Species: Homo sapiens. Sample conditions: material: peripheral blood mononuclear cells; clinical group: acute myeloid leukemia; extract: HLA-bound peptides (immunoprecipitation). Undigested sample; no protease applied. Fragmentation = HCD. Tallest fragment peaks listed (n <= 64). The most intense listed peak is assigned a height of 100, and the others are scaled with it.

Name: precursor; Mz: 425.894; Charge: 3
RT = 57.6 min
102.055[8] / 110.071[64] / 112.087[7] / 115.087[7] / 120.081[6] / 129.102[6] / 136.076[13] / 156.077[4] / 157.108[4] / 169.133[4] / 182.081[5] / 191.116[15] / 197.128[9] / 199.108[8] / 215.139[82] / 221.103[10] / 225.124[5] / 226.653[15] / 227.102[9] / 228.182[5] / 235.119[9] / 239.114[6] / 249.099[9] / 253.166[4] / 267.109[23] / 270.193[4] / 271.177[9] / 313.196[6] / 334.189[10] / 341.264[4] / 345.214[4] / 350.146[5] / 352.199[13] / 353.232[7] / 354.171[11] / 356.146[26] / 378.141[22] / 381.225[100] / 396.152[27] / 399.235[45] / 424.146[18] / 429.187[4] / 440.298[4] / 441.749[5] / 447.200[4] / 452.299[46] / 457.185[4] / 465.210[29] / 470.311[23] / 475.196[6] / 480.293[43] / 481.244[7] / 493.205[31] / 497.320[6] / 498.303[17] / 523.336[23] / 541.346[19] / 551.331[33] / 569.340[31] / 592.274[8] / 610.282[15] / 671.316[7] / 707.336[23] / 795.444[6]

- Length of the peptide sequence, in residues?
  Residue count: 11.

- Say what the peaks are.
  215.139 = y2; 352.199 = y3; 481.244 = y4; 610.282 = y5; 707.336 = y6; 354.171 = y6^2; 399.235 = b3; 498.303 = b4; 569.340 = b5; 197.128 = y2-H2O; 334.189 = y3-H2O; 592.274 = y5-H2O; 225.124 = b2-H2O; 381.225 = b3-H2O; 191.116 = b3-H2O^2; 480.293 = b4-H2O; 551.331 = b5-H2O; 102.055 = a1; 470.311 = a4; 541.346 = a5; 199.108 = internal PE-CO; 227.102 = internal PE; 235.119 = internal HP; 239.114 = internal EH-CO; 249.099 = internal EH-H2O; 267.109 = internal EH; 270.193 = internal LR; 356.146 = internal PEE; 378.141 = internal EEH-H2O; 396.152 = internal EEH; 440.298 = internal LRVA; 493.205 = internal PEEH; 110.071 = immonium H; 112.087 = immonium R-NH3

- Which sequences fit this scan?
  ELRVAPEEHPV (0.99)

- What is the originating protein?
  Actin, cytoplasmic 2 (ACTG1, P63261), residues 93 to 103 (not unique: other genes encoding it, 2).

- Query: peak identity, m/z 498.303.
  m/z 498.303 is identified as b4, representing the first 4 residues (ELRV), charge 1+.